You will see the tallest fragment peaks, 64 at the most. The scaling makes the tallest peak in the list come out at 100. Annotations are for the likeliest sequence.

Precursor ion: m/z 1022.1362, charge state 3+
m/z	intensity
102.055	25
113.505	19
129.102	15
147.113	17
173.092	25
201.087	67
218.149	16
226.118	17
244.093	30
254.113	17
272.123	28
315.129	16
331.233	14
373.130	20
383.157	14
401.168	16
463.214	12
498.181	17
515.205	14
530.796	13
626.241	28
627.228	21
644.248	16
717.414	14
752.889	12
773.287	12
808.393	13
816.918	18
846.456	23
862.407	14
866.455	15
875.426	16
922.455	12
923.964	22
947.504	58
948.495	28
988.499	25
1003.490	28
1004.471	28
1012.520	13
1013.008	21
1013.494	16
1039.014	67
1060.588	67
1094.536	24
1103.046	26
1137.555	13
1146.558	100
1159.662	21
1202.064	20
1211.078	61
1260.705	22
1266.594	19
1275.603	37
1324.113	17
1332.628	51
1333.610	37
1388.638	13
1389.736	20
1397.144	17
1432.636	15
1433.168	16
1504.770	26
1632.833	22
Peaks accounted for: 147.113 = y1 +K, 218.149 = y2 +A, 331.233 = y3 +L, 717.414 = y6 +EEK, 846.456 = y7 +E, 947.504 = y8 +T, 1060.588 = y9 +L, 530.796 = y9²⁺, 1159.662 = y10 +V, 1260.705 = y11 +T, 1389.736 = y12 +E, 1504.770 = y13 +D, 752.889 = y13²⁺, 1632.833 = y14 +Q, 816.918 = y14²⁺, 866.455 = y15²⁺ +V, 923.964 = y16²⁺ +D, 988.499 = y17²⁺ +E, 1039.014 = y18²⁺ +T, 1103.046 = y19²⁺ +Q, 1146.558 = y20²⁺ +S, 1211.078 = y21²⁺ +E, 1275.603 = y22²⁺ +E, 1332.628 = y23²⁺ +N, 1397.144 = y24²⁺ +E, 201.087 = b2 +EA, 272.123 = b3 +A, 401.168 = b4 +E, 515.205 = b5 +N, 644.248 = b6 +E, 773.287 = b7 +E, 129.102 = y1-H2O, 1094.536 = y19-NH3²⁺, 1137.555 = y20-H2O²⁺, 1202.064 = y21-H2O²⁺, 1266.594 = y22-H2O²⁺, 1324.113 = y23-NH3²⁺, 1388.638 = y24-NH3²⁺, 254.113 = b3-H2O, 383.157 = b4-H2O, 498.181 = b5-NH3, 626.241 = b6-H2O, 627.228 = b6-NH3, 102.055 = a1, 173.092 = a2, 244.093 = EN internal, 315.129 = AEN internal
Rank 1: EAAENEESQTEDVQDETVLTEEEKLAK
Conf.: 0.99
Modified residues: none | Chemical formula: C125H202N32O57 | Calculated monoisotopic mass: 3063.3892 Da | Precursor mass error: -0.8 ppm | Bonds covered: 23 of 26 | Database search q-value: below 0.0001 | Taxon: Bacteroides intestinalis | Residues whose order the peaks leave open: E1-A2, E22-K24

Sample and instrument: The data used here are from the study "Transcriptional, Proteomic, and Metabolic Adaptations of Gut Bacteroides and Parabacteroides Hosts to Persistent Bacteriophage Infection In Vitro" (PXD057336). Proteins were digested with trypsin. Instrument: Orbitrap Exploris 480 (fragmentation by HCD).